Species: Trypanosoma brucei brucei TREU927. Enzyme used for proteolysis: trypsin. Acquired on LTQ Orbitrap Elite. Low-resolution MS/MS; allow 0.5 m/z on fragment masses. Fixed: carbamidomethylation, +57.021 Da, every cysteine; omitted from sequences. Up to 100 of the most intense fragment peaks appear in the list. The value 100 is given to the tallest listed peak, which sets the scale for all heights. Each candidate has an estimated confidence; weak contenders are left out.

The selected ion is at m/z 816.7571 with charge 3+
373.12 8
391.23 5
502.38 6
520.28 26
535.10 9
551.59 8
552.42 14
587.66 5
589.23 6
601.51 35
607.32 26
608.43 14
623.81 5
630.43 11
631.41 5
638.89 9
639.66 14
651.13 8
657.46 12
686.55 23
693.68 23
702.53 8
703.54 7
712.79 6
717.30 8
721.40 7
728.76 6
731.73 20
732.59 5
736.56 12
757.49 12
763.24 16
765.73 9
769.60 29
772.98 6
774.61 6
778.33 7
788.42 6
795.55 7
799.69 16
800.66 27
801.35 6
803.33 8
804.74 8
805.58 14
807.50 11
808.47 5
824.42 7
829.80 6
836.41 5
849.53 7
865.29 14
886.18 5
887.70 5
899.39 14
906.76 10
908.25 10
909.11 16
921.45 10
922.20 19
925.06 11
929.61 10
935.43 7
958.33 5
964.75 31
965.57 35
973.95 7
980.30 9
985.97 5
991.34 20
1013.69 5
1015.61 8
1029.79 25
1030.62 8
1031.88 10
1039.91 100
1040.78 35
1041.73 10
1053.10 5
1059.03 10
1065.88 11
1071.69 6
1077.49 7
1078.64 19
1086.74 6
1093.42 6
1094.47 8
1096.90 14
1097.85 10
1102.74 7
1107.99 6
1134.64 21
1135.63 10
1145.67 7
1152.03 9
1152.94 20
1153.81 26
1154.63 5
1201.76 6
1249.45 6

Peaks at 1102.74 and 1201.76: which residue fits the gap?
Delta = 99.02; match: valine (V) (residue mass 99.07).

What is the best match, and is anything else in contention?
YRELQDIIAVLGIDELSEEDK (confident, 99%)

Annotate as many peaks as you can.
y3 = 391.23; y4 = 520.28; y5 = 607.32; y7 = 849.53; y10 = 1134.64; b6 = 805.58; b9 = 1102.74; b10 = 1201.76; b10^2 = 601.51; b12^2 = 686.55; b14^2 = 800.66; b15^2 = 865.29; b18^2 = 1029.79; b19^2 = 1094.47; y4-H2O = 502.38; y6-H2O = 702.53; b6-NH3 = 788.42; b8-H2O = 1013.69; y8 or b17^2 = 964.75; y10 M+1 = 1135.63

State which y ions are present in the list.
y3, y4, y5, y7 and y10.

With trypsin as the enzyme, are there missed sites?
No cut occurred after R2, so the count is 1.

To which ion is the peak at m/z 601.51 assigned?
The ion b10^2 accounts for m/z 601.51: the first 10 residues (YRELQDIIAV), charge 2+.

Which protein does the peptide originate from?
ATP synthase subunit beta, mitochondrial (Tb427.03.1380, Q9GPE9), residues 407 to 427.